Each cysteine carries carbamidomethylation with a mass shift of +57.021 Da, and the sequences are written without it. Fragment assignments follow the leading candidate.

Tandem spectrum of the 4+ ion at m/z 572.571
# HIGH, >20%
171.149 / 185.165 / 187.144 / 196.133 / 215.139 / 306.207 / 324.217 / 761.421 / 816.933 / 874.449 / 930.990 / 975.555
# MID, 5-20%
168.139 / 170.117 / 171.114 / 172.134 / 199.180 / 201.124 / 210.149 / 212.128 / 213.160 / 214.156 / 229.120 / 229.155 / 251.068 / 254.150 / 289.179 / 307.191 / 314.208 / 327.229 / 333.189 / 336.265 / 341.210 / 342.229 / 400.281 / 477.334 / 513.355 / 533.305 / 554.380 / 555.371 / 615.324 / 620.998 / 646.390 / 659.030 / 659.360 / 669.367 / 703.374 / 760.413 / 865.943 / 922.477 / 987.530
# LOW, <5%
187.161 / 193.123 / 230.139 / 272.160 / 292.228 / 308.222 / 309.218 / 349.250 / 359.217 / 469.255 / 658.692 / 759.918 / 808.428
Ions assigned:
  185.165 internal LV-28
  187.144 a2
  201.124 internal SL
  213.160 internal LV
  215.139 b2
  229.120 internal LD
  314.208 b3
  469.255 y3
  620.998 y15(3+)
  658.692 y16(3+)
  659.030 y16(3+) 13C
  659.360 y16(3+) 13C2
  669.367 y5
  703.374 y11(2+)
  759.918 y12(2+)
  808.428 y13-17(2+)
  816.933 y13(2+)
  865.943 y14-17(2+)
  874.449 y14(2+)
  922.477 y15-17(2+)
  930.990 y15(2+)
  987.530 y16(2+)
Putative IDs: {"TLVLLDNLNVRETHSLFFR": "99%"}
PTMs: none
Intensity explained: 49%
Cleavages seen: 9 of 18
From protein: Dolichyl-diphosphooligosaccharide--protein glycosyltransferase 48 kDa subunit (DDOST, P39656)
Organism: Homo sapiens
Stretches of unproven order: T1-L2, N9-H14, S15-L16, F17-R19

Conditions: Species: Homo sapiens. Sample details: strain: U2OS; treatment: hydroxyurea; time: 24 h; extract: His10-SUMO-2 conjugate purification (denaturing). Proteins were subjected to digestion with trypsin. Precursor fragmentation: HCD.